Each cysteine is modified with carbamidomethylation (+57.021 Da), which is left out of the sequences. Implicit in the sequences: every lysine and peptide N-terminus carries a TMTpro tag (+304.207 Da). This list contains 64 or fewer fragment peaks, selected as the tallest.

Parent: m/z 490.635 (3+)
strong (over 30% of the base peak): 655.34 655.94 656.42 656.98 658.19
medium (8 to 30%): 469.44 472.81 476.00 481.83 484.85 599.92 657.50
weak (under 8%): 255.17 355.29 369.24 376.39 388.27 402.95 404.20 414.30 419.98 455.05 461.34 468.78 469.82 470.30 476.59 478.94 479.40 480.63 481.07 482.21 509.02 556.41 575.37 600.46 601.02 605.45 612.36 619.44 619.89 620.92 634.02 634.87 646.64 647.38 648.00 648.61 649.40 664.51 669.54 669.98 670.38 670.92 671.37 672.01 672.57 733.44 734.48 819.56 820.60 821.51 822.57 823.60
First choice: KTTTASPR - fairly confident
PTMs: only the fixed ones
Elemental formula: C51[13C]14H114N14[15N]4O19
Intensity explained: 7%
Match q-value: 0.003
Organism: Homo sapiens
Precursor neutral mass: 1468.883 Da
Assignments: parent-H2O+++ 484.85, b6++ 599.92, y7 733.44, y7 isotope 734.48

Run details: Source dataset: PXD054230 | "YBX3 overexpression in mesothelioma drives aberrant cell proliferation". Species of origin: Homo sapiens. OOPS (AGPC phase partition) interfaces and inputs solubilised in RapiGest, reduced, alkylated, trypsin digested, TMTpro labelled, high-pH reverse-phase fractionated; nano-LC C18 on Orbitrap Eclipse, DDA with TMT MS2/MS3. Proteins were proteolysed with trypsin. Fragmentation method: CID. MS2 resolution: low (0.5 m/z tolerance).